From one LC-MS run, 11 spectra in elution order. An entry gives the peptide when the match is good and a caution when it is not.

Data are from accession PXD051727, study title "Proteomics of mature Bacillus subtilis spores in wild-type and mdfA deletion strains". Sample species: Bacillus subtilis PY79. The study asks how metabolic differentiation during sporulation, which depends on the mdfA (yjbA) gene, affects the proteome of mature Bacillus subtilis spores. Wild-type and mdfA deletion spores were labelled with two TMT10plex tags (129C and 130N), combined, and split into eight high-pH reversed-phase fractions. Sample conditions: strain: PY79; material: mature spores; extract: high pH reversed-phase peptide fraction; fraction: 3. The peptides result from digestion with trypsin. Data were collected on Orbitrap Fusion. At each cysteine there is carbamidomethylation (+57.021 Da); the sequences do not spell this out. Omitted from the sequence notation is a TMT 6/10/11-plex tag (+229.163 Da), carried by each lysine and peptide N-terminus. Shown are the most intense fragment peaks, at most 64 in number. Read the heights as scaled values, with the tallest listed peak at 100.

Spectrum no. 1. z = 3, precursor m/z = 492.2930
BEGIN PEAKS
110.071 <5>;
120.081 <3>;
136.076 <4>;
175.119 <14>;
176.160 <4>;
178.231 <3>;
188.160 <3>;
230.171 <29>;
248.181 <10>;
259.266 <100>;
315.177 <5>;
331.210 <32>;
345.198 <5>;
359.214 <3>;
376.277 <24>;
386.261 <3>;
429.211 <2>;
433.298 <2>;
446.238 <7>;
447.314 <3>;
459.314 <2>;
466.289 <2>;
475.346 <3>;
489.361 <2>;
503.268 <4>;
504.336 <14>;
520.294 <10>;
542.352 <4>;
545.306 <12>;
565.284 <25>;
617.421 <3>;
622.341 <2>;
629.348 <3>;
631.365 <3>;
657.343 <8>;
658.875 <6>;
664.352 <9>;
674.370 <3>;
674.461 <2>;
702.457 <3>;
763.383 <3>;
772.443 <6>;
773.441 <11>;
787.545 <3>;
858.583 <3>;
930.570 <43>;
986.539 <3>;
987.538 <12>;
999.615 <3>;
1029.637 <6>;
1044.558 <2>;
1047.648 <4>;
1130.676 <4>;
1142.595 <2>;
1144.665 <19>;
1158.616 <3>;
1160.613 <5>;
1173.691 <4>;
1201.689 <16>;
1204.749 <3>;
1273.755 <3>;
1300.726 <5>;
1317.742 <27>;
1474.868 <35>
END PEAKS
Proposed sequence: DKLDVN[+0.9840]GVR
Confidence: very strong
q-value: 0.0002
Protein match: GTP cyclohydrolase 1 type 2 homolog (yqfO, P54472)
Location: 266-274
Measured neutral mass: 1473.857 Da
Marked peaks: y1 at 175.119 | y3 at 331.210 | y4 at 446.238 | y5 at 545.306 | y8 at 1130.676 | b1 at 345.198 | b2 at 702.457 | b4 at 930.570 | b5 at 1029.637 | b6 at 1144.665 | b7 at 1201.689 | y4-NH3 at 429.211 | a2 at 674.461 | a3 at 787.545 | a7 at 1173.691 | precursor at 1474.868 | intact tag at 230.171

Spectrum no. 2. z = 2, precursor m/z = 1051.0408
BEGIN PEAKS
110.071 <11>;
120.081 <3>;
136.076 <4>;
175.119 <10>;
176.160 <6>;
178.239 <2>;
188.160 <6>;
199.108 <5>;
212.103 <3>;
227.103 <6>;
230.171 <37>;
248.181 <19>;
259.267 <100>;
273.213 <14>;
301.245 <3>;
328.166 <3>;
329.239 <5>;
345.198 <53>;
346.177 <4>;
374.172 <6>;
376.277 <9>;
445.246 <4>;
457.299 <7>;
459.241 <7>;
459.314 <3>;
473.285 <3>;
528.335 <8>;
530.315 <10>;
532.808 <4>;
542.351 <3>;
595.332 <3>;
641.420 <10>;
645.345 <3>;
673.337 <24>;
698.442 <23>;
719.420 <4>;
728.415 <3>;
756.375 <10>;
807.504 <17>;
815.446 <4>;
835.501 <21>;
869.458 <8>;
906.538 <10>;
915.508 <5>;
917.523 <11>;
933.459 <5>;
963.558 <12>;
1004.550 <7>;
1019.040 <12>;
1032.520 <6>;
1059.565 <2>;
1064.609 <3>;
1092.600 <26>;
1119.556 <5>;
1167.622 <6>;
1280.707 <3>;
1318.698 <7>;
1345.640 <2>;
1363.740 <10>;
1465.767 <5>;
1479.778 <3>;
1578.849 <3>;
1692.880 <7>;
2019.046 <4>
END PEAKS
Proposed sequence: N[+0.9840]NVDM[+15.9949]IYSPTFVVQAR as its M+1 isotope
Confidence: moderate
Measured neutral mass: 2100.067 Da (M+1 peak)
Marked peaks: y1 at 175.119 | y4 at 473.285 | y6 at 719.420 | y8 at 917.523 | y9 at 1004.550 | y10 at 1167.622 | y11 at 1280.707 | b1 at 345.198 | b2 at 459.241 | b4 at 673.337 | b6 at 933.459 | y12-CH4SO at 1363.740 | b5-CH4SO at 756.375 | b6-CH4SO at 869.458 | b7-CH4SO at 1032.520 | b8-CH4SO at 1119.556 | a3 at 530.315 | a4 at 645.345 | internal PTF-H2O at 328.166 | internal PTF at 346.177 | internal PTFV at 445.246 | imm F at 120.081 | imm Y at 136.076 | intact tag at 230.171

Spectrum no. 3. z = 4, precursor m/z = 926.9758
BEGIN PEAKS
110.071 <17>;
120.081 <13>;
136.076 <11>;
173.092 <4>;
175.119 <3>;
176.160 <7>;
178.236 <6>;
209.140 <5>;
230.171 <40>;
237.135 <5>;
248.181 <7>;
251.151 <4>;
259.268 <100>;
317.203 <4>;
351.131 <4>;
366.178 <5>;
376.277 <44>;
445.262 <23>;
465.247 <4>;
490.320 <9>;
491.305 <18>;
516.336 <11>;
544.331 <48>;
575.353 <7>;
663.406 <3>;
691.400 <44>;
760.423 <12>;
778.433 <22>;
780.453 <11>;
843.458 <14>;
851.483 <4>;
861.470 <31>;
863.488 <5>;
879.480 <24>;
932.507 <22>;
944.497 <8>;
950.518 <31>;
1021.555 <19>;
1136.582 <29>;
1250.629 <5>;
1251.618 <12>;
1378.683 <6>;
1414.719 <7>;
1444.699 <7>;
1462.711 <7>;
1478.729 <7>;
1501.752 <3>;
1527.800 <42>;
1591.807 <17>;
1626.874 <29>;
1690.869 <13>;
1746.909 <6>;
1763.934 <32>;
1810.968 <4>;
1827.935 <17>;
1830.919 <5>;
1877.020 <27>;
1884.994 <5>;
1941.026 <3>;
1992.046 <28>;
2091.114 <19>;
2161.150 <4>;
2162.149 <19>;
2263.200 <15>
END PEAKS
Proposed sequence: SQVFSTAADNQTAVDIHVLQGERPM[+15.9949]SADN[+0.9840]K
Confidence: strong
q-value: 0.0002
Protein match: Chaperone protein DnaK (dnaK, P17820)
Location: 393-422
Measured neutral mass: 3703.874 Da
Marked peaks: y1 at 376.277 | y2 at 491.305 | y12 at 1591.807 | y13 at 1690.869 | y14 at 1827.935 | y15 at 1941.026 | b1 at 317.203 | b2 at 445.262 | b3 at 544.331 | b4 at 691.400 | b5 at 778.433 | b6 at 879.480 | b7 at 950.518 | b8 at 1021.555 | b9 at 1136.582 | b10 at 1250.629 | b11 at 1378.683 | y7-CH4SO at 944.497 | y11-CH4SO at 1414.719 | y12-CH4SO at 1527.800 | y13-CH4SO at 1626.874 | y14-CH4SO at 1763.934 | y15-CH4SO at 1877.020 | y16-CH4SO at 1992.046 | y17-CH4SO at 2091.114 | y18-CH4SO at 2162.149 | y19-CH4SO at 2263.200 | b5-H2O at 760.423 | b6-H2O at 861.470 | b7-H2O at 932.507 | b12-NH3 at 1462.711 | a3 at 516.336 | a4 at 663.406 | a6 at 851.483 | internal TA at 173.092 | internal HV-CO at 209.140 | internal HV at 237.135 | internal IH at 251.151 | internal DIH at 366.178 | internal VDIH at 465.247 | imm H at 110.071 | imm F at 120.081 | intact tag at 230.171

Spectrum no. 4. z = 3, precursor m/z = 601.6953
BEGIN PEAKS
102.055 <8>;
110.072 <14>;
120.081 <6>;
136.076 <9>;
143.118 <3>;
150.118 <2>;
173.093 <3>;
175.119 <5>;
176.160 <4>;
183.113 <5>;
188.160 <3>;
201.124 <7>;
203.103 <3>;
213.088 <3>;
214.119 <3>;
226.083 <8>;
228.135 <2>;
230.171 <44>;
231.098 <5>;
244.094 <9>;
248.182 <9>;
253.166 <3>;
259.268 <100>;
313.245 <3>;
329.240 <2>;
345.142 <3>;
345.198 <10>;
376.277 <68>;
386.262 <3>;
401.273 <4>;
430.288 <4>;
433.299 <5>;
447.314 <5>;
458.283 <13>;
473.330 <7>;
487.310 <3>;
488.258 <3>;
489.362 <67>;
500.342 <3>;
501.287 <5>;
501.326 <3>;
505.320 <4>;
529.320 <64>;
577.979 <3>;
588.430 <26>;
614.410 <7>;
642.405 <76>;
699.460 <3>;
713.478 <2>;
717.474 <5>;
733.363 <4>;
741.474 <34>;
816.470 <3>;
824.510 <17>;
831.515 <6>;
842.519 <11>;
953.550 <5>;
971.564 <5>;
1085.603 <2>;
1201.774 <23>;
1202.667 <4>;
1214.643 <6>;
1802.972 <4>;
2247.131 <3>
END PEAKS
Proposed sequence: DIAIVTENEVIK as its M+1 isotope
Confidence: very strong
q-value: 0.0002
Protein match: N-acetylglucosamine-6-phosphate deacetylase (nagA, O34450)
Location: 9-20
Measured neutral mass: 1802.064 Da (M+1 peak)
Marked peaks: y1 at 376.277 | y2 at 489.362 | y3 at 588.430 | y4 at 717.474 | y5 at 831.515 | b1 at 345.198 | b2 at 458.283 | b3 at 529.320 | b4 at 642.405 | b5 at 741.474 | b6 at 842.519 | b7 at 971.564 | b8 at 1085.603 | b9 at 1214.643 | y4-H2O at 699.460 | b6-H2O at 824.510 | b7-H2O at 953.550 | a2 at 430.288 | a3 at 501.326 | a4 at 614.410 | a5 at 713.478 | internal VT-H2O at 183.113 | internal VT at 201.124 | internal TE-CO at 203.103 | internal TE-H2O at 213.088 | internal EN-H2O at 226.083 | internal TE at 231.098 | internal EN at 244.094 | internal TEN at 345.142 | imm E at 102.055 | intact tag at 230.171

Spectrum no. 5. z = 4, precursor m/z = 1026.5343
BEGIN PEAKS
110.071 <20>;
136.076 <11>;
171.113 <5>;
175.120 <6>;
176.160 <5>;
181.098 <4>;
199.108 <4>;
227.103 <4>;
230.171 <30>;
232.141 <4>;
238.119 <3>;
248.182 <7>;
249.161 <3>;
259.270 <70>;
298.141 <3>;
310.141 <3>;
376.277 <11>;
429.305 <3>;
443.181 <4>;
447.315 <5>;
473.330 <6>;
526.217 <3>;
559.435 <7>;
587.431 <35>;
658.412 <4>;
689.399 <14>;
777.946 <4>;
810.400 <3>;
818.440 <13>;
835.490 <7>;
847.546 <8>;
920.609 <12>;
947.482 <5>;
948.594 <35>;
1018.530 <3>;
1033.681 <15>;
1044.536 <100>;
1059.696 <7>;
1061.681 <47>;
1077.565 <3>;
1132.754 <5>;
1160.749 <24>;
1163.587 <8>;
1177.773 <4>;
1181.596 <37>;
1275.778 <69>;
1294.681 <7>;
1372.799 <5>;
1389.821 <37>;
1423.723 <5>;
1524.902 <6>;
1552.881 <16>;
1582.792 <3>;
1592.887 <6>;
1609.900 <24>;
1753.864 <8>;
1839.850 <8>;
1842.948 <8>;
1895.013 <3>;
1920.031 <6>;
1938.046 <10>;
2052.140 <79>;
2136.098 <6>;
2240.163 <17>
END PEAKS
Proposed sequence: KPYTLVN[+0.9840]NYGPTENTVVATSAEIHPEEGSLSIGR
Confidence: strong
Competing matches: KPYTLVNN[+0.9840]YGPTENTVVATSAEIHPEEGSLSIGR [very weak]
Localization is not certain.
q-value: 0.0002
Measured neutral mass: 4102.108 Da
Marked peaks, taking the likeliest candidate: y1 at 175.120 | y2 at 232.141 | y7 at 689.399 | y8 at 818.440 | y9 at 947.482 | y10 at 1044.536 | y11 at 1181.596 | y12 at 1294.681 | y13 at 1423.723 | y17 at 1753.864 | b1 at 587.431 | b3 at 847.546 | b4 at 948.594 | b5 at 1061.681 | b6 at 1160.749 | b7 at 1275.778 | b8 at 1389.821 | b9 at 1552.881 | b10 at 1609.900 | y11-H2O at 1163.587 | y20-NH3 2+ at 1018.530 | b8-NH3 at 1372.799 | b10-NH3 at 1592.887 | b13-NH3 at 1920.031 | a1 at 559.435 | a5 at 1033.681 | a6 at 1132.754 | internal VA at 171.113 | internal PT-H2O at 181.098 | internal PT at 199.108 | internal PE at 227.103 | imm H at 110.071 | imm Y at 136.076 | intact tag at 230.171

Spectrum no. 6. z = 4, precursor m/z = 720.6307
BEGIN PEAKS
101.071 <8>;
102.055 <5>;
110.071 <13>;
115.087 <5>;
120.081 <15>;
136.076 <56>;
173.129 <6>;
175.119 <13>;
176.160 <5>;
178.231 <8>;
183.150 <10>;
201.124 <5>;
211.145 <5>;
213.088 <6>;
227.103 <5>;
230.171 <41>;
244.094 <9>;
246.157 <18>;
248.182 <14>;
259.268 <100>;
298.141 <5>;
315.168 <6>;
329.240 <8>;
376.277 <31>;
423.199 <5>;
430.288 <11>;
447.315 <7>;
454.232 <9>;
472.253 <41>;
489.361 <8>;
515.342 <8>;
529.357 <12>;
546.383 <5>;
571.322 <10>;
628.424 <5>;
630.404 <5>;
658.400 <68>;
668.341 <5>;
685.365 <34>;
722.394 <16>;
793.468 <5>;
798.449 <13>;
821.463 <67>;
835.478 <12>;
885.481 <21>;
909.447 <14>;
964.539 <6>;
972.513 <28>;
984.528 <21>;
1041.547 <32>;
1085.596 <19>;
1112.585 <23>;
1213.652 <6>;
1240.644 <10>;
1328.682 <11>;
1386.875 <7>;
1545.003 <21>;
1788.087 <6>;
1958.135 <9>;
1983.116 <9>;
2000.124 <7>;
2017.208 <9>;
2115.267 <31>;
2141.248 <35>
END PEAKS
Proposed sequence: VTVEYYGAQTPLN[+0.9840]QLSSINVPEAR
Confidence: strong
Protein match: Ribosome-recycling factor (frr, P81101)
Location: 40-63
Measured neutral mass: 2878.494 Da
Marked peaks: y1 at 175.119 | y2 at 246.157 | y4 at 472.253 | y5 at 571.322 | y6 at 685.365 | y7 at 798.449 | y8 at 885.481 | y9 at 972.513 | y10 at 1085.596 | y11 at 1213.652 | y12 at 1328.682 | b1 at 329.240 | b2 at 430.288 | b3 at 529.357 | b4 at 658.400 | b5 at 821.463 | b6 at 984.528 | b7 at 1041.547 | b8 at 1112.585 | b9 at 1240.644 | y6-NH3 at 668.341 | a4 at 630.404 | a5 at 793.468 | internal TV-CO at 173.129 | internal PL-CO at 183.150 | internal TV at 201.124 | internal PL at 211.145 | internal PE at 227.103 | internal N[+0.9840]Q at 244.094 | internal PEA at 298.141 | internal SIN at 315.168 | internal PLN[+0.9840]Q at 454.232 | imm Q at 101.071 | imm E at 102.055 | imm Y at 136.076 | intact tag at 230.171

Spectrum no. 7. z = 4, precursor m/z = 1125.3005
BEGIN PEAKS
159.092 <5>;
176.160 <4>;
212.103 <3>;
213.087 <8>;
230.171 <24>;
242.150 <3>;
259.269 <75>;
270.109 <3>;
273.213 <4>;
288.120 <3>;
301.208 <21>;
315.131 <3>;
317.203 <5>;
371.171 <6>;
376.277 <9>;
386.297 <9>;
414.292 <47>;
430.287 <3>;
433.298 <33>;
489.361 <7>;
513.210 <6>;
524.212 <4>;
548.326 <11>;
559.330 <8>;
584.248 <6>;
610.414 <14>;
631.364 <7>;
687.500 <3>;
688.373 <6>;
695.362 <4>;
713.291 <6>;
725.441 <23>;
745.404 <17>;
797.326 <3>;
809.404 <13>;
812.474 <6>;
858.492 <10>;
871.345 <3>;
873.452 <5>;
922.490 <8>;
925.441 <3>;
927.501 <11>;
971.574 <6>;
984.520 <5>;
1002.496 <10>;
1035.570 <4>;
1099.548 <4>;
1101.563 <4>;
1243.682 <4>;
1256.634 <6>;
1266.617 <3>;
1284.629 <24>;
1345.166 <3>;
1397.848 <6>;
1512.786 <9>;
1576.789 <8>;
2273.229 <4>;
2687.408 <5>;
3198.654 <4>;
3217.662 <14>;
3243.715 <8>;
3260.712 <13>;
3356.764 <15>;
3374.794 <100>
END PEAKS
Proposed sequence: AIPVDSN[+0.9840]GDGQPDWNAEVLQTDAAINPGN[+0.9840]SGGALLNM[+15.9949]DGK
Confidence: moderate
Competing matches: AIPVDSN[+0.9840]GDGQPDWNAEVLQTDAAINPGNSGGALLNM[+15.9949]DGK as its M+1 isotope [very weak]; AIPVDSN[+0.9840]GDGQPDWN[+0.9840]AEVLQTDAAINPGNSGGALLNM[+15.9949]DGK [very weak]
Protein match: Uncharacterized serine protease YyxA (yyxA, P39668)
Location: 214-253
Measured neutral mass: 4497.173 Da
Marked peaks, taking the likeliest candidate: y1 at 376.277 | y2 at 433.298 | y3 at 548.326 | y4 at 695.362 | y5 at 809.404 | y6 at 922.490 | y7 at 1035.570 | y14 at 1576.789 | b1 at 301.208 | b2 at 414.292 | b4 at 610.414 | b5 at 725.441 | b6 at 812.474 | b7 at 927.501 | b8 at 984.520 | b9 at 1099.548 | b11 at 1284.629 | y4-CH4SO at 631.364 | y5-CH4SO at 745.404 | y6-CH4SO at 858.492 | y7-CH4SO at 971.574 | y11-CH4SO at 1243.682 | y14-CH4SO at 1512.786 | b11-H2O at 1266.617 | a1 at 273.213 | a2 at 386.297 | a11 at 1256.634 | internal GAL at 242.150 | internal PGN[+0.9840] at 270.109 | internal TDA at 288.120 | internal NAE at 315.131 | internal PDWN at 513.210 | internal PDWNA at 584.248 | internal PDWNAE at 713.291 | imm W at 159.092 | intact tag at 230.171

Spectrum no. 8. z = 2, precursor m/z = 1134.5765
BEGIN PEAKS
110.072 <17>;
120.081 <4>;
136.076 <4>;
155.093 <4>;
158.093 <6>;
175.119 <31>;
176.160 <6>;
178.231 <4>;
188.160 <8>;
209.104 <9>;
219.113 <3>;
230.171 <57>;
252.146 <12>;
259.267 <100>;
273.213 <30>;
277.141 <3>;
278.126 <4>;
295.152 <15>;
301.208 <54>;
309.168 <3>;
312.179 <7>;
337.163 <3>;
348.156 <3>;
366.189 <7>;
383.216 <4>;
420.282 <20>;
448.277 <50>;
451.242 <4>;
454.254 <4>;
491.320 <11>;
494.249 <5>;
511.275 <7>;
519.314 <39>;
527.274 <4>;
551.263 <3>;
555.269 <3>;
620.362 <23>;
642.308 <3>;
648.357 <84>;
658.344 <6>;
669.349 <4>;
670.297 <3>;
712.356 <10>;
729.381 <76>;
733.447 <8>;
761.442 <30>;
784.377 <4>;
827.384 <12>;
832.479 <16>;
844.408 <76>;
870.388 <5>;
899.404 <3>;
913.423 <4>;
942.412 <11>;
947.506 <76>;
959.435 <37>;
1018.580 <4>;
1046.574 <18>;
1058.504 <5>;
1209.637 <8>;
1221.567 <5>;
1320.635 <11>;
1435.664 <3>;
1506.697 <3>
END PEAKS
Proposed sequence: AFAELADVYVN[+0.9840]DAFGAAHR as its M+1 isotope
Confidence: strong
Protein match: Phosphoglycerate kinase (pgk, P40924)
Location: 133-151
Measured neutral mass: 2267.138 Da (M+1 peak)
Marked peaks: y1 at 175.119 | y2 at 312.179 | y3 at 383.216 | y4 at 454.254 | y5 at 511.275 | y6 at 658.344 | y7 at 729.381 | y8 at 844.408 | y9 at 959.435 | y10 at 1058.504 | y11 at 1221.567 | y12 at 1320.635 | y13 at 1435.664 | y14 at 1506.697 | b1 at 301.208 | b2 at 448.277 | b3 at 519.314 | b4 at 648.357 | b5 at 761.442 | b6 at 832.479 | b7 at 947.506 | b8 at 1046.574 | b9 at 1209.637 | y1-NH3 at 158.093 | y2-NH3 at 295.152 | y3-NH3 at 366.189 | y5-NH3 at 494.249 | y7-NH3 at 712.356 | y8-NH3 at 827.384 | y9-NH3 at 942.412 | a1 at 273.213 | a2 at 420.282 | a3 at 491.320 | a4 at 620.362 | a5 at 733.447 | a8 at 1018.580 | internal AH at 209.104 | internal FA at 219.113 | internal GAAH at 337.163 | internal FAE at 348.156 | imm H at 110.072 | imm F at 120.081 | imm Y at 136.076 | intact tag at 230.171

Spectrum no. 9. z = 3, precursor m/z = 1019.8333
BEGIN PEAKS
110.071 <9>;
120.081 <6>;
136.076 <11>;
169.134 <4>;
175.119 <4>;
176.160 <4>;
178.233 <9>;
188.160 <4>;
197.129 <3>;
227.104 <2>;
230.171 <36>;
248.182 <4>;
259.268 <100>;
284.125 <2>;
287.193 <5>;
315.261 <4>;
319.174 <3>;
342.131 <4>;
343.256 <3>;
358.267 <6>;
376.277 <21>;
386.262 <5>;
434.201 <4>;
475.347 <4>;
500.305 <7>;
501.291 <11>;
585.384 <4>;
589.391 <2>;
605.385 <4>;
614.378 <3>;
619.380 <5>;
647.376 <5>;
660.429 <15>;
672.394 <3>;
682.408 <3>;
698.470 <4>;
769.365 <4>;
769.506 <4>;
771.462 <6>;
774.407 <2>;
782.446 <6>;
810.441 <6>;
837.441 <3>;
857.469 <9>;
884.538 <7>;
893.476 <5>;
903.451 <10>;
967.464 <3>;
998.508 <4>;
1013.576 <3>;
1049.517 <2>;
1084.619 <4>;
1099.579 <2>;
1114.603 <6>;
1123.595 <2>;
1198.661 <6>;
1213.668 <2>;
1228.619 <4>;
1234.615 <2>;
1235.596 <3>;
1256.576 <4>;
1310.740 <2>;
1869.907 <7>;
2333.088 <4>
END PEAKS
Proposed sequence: ALAECEPVYEEMPGWTEDITGAK as its M+3 isotope
Confidence: moderate
Measured neutral mass: 3056.478 Da (M+3 peak)
Marked peaks: y1 at 376.277 | y4 at 605.385 | b4 at 614.378 | b5 at 774.407 | b6 at 903.451 | b8 at 1099.579 | y1-H2O at 358.267 | imm Y at 136.076 | intact tag at 230.171

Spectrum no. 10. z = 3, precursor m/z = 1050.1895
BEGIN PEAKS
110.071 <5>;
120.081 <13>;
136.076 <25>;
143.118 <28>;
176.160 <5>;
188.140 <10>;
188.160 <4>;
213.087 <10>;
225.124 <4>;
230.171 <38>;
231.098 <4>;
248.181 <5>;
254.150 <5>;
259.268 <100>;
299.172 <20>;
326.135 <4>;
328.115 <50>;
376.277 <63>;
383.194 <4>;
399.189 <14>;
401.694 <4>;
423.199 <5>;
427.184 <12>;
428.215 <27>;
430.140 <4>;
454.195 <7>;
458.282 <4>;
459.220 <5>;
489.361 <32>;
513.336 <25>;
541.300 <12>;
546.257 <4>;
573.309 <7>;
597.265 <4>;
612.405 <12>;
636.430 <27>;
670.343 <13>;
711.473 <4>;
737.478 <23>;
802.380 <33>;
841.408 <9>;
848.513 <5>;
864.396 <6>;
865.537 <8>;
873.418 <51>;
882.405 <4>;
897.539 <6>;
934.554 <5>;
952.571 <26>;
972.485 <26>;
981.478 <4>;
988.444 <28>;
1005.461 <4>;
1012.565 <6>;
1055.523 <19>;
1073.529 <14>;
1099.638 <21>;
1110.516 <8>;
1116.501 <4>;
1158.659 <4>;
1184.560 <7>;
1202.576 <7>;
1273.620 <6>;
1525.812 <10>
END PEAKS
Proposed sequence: IDDNDAVTEAFGYYFNADGEVVHK as its M+1 isotope
Confidence: very strong
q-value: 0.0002
Protein match: Central glycolytic genes regulator (cggR, O32253)
Location: 261-284
Measured neutral mass: 3147.547 Da (M+1 peak)
Marked peaks: y1 at 376.277 | y2 at 513.336 | y3 at 612.405 | y4 at 711.473 | y6 at 897.539 | y7 at 1012.565 | b2 at 458.282 | b3 at 573.309 | b5 at 802.380 | b6 at 873.418 | b7 at 972.485 | b8 at 1073.529 | b9 at 1202.576 | b10 at 1273.620 | b8-H2O at 1055.523 | b9-H2O at 1184.560 | imm H at 110.071 | imm F at 120.081 | imm Y at 136.076 | intact tag at 230.171

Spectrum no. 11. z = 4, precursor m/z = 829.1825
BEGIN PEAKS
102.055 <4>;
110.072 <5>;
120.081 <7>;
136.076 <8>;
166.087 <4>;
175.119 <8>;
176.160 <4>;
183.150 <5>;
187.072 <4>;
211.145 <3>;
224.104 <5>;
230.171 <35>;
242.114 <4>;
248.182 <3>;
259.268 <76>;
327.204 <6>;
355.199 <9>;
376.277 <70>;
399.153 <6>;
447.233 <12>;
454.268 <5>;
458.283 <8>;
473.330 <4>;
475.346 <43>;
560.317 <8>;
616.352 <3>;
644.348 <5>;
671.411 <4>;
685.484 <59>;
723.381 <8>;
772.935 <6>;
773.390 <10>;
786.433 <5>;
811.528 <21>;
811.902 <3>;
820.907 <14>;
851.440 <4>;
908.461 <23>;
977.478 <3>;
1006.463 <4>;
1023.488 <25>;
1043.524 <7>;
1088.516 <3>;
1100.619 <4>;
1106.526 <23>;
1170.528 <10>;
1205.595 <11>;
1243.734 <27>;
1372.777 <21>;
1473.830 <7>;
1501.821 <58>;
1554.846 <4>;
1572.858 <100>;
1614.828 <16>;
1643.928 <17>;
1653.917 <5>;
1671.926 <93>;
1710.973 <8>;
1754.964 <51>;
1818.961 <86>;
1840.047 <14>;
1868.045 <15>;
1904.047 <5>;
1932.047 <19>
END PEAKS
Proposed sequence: ELANEGAEVFIFTDIATDGM[+15.9949]LSGPNVK as its M+1 isotope
Confidence: very weak
Competing matches: ELANEGAEVFIFTDIATDGM[+15.9949]LSGPN[+0.9840]VK [very weak]
Deamidation and a 13C precursor both add about 1 Da.
Measured neutral mass: 3312.701 Da (M+1 peak)
Marked peaks, taking the likeliest candidate: y1 at 376.277 | y2 at 475.346 | b5 at 786.433 | b8 at 1043.524 | imm E at 102.055 | imm F at 120.081 | intact tag at 230.171